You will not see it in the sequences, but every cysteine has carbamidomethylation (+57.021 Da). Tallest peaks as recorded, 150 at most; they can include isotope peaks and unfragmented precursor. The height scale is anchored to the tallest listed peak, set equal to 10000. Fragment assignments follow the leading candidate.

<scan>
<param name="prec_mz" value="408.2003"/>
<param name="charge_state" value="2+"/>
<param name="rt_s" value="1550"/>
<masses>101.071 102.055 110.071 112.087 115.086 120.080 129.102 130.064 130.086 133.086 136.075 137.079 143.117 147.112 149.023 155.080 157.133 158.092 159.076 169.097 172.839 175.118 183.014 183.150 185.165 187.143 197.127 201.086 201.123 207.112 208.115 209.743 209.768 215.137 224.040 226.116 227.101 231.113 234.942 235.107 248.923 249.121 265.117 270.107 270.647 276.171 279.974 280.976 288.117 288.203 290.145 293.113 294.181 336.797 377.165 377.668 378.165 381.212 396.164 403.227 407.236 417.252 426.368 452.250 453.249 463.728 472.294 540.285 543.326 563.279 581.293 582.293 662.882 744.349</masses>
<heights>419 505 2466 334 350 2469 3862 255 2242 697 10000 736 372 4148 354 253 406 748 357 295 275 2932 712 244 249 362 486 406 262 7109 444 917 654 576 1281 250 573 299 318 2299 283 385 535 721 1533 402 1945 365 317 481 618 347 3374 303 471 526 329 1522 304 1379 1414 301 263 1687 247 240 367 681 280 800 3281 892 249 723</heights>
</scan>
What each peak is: y1 +K (147.112), y2 +F (294.181), y3 +S (381.212), y4 +A (452.250), y5 +E (581.293), y6 +Y (744.349), b2 +AY (235.107), y1-H2O (129.102), y1-NH3 (130.086), y2-H2O (276.171), y5-H2O (563.279), a2 (207.112), int AS (159.076), int EA (201.086), int YE-CO (265.117), int EAS-H2O (270.107), int EAS (288.117), int YE (293.113), imm(E) (102.055), imm(F) (120.080), imm(Y) (136.075), imm(Y) 13C (137.079), a2 13C (208.115), y4 13C (453.249), y5 13C (582.293)
Sequences that fit:
1. AYEASFK (99%)
Modified residues: none
Error: -0.1 ppm
Intensity explained: 62%
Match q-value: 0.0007
Order taken from the database: none

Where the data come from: Digested with trypsin. These spectra were measured on Q Exactive HF-X.